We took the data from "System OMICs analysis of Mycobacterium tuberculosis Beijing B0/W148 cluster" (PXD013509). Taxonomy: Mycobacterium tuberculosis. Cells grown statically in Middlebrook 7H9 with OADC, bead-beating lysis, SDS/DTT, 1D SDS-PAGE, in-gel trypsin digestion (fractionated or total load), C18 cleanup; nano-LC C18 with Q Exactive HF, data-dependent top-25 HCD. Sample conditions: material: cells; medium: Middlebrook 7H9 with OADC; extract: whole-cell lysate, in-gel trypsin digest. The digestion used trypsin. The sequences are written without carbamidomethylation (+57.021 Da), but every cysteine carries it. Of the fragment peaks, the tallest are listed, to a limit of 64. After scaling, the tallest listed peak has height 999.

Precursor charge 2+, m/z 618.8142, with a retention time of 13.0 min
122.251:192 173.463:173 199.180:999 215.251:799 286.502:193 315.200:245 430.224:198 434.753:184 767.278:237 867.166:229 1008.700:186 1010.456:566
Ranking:
1) IIDEQAHDAPK (confidence 0.90)
Calculated monoisotopic mass: 1235.6146 Da | Mass error: -0.6 ppm | Intensity explained: 48% | Cleavages seen: 3 of 10 | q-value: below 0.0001 | Measured neutral mass: 1235.614 Da
Assignments: 315.200 [y3], 430.224 [y4], 1010.456 [y9], 199.180 [a2]